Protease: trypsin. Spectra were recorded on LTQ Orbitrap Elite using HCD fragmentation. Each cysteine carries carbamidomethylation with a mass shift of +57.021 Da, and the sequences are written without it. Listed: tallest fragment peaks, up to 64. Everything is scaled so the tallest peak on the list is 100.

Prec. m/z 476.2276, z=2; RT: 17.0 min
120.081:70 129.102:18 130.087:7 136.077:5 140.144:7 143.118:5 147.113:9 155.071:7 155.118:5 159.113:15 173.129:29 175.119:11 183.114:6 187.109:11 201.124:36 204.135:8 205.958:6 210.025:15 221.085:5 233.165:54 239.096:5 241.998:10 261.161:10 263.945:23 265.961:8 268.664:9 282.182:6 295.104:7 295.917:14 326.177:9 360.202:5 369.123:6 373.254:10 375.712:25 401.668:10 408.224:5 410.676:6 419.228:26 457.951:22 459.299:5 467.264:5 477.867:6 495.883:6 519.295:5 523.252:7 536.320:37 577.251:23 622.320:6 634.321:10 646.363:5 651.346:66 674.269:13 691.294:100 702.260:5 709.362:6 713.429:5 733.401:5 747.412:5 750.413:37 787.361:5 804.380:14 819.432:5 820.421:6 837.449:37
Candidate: FLNGCNAR (confidence 98%)
Precursor mass error: +1.5 ppm; Matched intensity: 31%; Cleavages seen: 5 of 7; Stretches of unproven order: G4-C5, N6-A7
Interpreted peaks: 120.081 is immonium F | 175.119 is y(1)+ | 233.165 is a(2)+ | 261.161 is b(2)+ | 360.202 is y(3)+ | 577.251 is y(5)+ | 674.269 is y(6)-NH3+ | 691.294 is y(6)+ | 804.380 is y(7)+